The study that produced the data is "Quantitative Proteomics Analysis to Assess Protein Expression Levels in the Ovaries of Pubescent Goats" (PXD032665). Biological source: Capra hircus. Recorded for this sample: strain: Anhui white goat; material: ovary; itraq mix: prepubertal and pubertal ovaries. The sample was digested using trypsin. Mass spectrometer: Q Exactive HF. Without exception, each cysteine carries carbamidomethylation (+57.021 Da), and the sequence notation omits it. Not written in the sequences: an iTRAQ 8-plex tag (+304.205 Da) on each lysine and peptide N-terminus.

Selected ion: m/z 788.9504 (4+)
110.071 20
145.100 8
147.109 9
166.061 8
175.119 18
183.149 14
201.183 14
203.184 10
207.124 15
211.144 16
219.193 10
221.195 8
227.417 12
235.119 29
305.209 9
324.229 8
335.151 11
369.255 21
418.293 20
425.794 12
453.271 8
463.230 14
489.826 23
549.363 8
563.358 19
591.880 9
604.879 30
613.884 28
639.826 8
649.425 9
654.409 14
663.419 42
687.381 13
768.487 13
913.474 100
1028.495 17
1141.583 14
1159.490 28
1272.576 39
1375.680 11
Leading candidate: KIQFTVPLLEPHLDPEAAEQIR, probability 99%
Elemental formula: C130[13C]14H234N36[15N]2O40 | Precursor mass error: -4.1 ppm | Cleavages seen: 14 of 21 | Protein's organism: Capra hircus
Labelled peaks:
- 110.071: immonium H
- 175.119: y1
- 183.149: internal PL-CO
- 207.124: internal PH-CO
- 211.144: internal PL
- 235.119: internal PH
- 305.209: whole tag
- 369.255: b1^2+
- 425.794: b2^2+
- 463.230: internal PHLD
- 489.826: b3^2+
- 563.358: b4^2+
- 604.879: b5-H2O^2+
- 613.884: b5^2+
- 639.826: y11^2+
- 654.409: b6-H2O^2+
- 663.419: b6^2+
- 687.381: y6
- 768.487: b8^2+
- 913.474: y8
- 1028.495: y9
- 1141.583: y10
- 1375.680: y12